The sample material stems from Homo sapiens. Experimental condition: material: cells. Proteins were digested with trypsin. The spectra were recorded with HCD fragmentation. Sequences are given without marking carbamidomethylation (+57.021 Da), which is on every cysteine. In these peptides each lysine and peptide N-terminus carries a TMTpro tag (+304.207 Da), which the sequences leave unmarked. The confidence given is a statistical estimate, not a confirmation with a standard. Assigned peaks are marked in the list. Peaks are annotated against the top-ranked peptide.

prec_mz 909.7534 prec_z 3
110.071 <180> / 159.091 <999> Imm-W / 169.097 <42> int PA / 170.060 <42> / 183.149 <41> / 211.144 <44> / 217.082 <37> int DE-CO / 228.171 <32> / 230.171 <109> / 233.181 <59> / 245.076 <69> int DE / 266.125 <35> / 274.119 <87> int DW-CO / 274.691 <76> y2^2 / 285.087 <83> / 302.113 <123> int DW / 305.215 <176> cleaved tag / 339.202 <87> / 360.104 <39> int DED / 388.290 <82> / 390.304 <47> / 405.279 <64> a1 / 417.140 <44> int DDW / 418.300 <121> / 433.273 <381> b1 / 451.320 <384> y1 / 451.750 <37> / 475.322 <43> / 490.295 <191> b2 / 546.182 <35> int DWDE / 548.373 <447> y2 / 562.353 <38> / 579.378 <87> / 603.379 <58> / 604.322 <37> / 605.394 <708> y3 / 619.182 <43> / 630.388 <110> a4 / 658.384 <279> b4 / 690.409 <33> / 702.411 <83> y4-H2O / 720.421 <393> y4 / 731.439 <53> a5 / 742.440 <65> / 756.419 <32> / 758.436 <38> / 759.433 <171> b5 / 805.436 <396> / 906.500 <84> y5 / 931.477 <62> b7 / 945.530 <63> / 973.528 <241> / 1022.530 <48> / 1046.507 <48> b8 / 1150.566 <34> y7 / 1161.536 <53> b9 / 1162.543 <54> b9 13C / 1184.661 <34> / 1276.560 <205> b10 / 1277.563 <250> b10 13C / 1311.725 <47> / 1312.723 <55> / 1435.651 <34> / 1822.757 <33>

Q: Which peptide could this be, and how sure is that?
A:
* QGPATGDDDDWDEDWDGPK, 99%

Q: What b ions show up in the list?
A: b1, b2, b4, b5, b7, b8, b9 and b10.

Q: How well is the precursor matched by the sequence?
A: Using the theoretical m/z of 909.7483, one obtains an error of +5.7 ppm.

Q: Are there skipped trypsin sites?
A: None were missed.